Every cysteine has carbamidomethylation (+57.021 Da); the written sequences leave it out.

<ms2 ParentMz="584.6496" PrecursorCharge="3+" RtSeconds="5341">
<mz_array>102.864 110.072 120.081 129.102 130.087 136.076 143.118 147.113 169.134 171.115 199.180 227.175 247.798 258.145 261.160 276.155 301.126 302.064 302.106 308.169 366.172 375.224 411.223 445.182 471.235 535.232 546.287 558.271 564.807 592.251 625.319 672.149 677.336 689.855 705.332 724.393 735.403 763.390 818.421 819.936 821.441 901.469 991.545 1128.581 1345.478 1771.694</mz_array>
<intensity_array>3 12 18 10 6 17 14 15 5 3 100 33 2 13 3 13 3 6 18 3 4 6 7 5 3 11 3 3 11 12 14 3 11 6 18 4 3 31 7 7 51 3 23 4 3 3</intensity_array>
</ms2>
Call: LLFSYHGIPVSYVEK
Assignment confidence: 99%
Modifications: none | Theoretical neutral mass: 1750.9294 Da | Mass error: -1.4 ppm | Share of listed intensity explained: 80% | Backbone bonds with an ion: 12 of 14 | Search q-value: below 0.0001 | Protein: Coproporphyrin III ferrochelatase (cpfC, A0A3Q8CEC4) | Species: Liquorilactobacillus hordei
Explained peaks:
| m/z | ion |
|---|---|
| 199.180 | a2 |
| 821.441 | y7 |
| 227.175 | b2 |
| 763.390 | y13^2 |
| 991.545 | y9 |
| 120.081 | imm. F |
| 136.076 | imm. Y |
| 147.113 | y1 |
| 625.319 | y5 |
| 143.118 | internal GI-28 |
| 276.155 | y2 |
| 258.145 | y2-18 |
| 110.072 | imm. H |
| 535.232 | internal FSYH |
| 564.807 | y10^2 |
| 129.102 | y1-18 |
| 819.936 | y14^2 |
| 818.421 | b7 |
| 411.223 | y7^2 |
| 689.855 | y12^2 |
| 375.224 | y3 |
| 130.087 | y1-17 |
| 445.182 | internal SYHG |
| 724.393 | y6 |
| 261.160 | internal LF |
| 471.235 | internal YHGI |
| 171.115 | internal GI |
| 308.169 | internal HGI |

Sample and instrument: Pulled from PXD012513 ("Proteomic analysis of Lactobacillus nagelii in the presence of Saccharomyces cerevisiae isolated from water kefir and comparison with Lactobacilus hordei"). Label-free proteomics of water kefir lactic acid bacteria (Lactobacillus nagelii and Lactobacillus hordei) grown alone or in co-culture with Saccharomyces cerevisiae, to predict metabolic exchange between bacteria and yeast. Cultures were grown in water kefir medium for 10 h in triplicate; this dataset holds a single-culture L. hordei run. Conditions of this sample: organism: Liquorilactobacillus hordei; strain: TMW 1.1822; material: whole culture cells; treatment: none (single culture); time: 10 hour; medium: water kefir medium. Protease used: trypsin. For these measurements the instrument was Q Exactive HF and fragmentation was done by HCD.